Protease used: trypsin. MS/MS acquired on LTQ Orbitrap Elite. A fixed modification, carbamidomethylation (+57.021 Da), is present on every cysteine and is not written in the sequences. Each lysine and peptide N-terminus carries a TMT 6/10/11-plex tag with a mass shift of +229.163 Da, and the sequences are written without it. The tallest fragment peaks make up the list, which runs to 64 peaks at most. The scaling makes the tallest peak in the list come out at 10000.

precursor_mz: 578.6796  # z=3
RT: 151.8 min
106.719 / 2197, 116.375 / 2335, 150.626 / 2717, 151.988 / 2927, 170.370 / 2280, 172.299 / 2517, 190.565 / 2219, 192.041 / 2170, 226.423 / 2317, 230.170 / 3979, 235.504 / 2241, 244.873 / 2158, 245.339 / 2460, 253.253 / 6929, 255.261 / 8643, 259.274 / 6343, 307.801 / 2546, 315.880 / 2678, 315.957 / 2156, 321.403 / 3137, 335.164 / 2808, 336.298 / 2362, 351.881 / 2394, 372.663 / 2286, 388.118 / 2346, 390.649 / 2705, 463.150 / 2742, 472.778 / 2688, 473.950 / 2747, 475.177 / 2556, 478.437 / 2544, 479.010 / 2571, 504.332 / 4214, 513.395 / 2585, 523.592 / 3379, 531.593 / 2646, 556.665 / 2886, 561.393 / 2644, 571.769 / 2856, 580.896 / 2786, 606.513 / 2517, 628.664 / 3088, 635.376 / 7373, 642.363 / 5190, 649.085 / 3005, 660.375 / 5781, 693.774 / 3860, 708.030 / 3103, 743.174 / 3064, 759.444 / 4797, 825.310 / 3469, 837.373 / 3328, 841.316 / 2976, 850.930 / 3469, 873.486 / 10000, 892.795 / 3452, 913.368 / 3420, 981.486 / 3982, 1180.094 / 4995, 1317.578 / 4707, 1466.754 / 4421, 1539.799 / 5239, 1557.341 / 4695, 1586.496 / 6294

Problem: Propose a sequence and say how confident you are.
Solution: DLTTVNLLMQK (99%)

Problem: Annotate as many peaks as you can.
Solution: 230.170 cleaved tag, 504.332 y_2, 635.376 y_3, 642.363 b_4-H2O, 660.375 b_4, 759.444 b_5, 873.486 b_6

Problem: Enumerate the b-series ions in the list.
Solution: b4, b5 and b6.

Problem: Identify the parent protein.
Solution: Spectrin beta chain (MGAL_10B079156, A0A8B6DFL6), residues 1410 to 1420.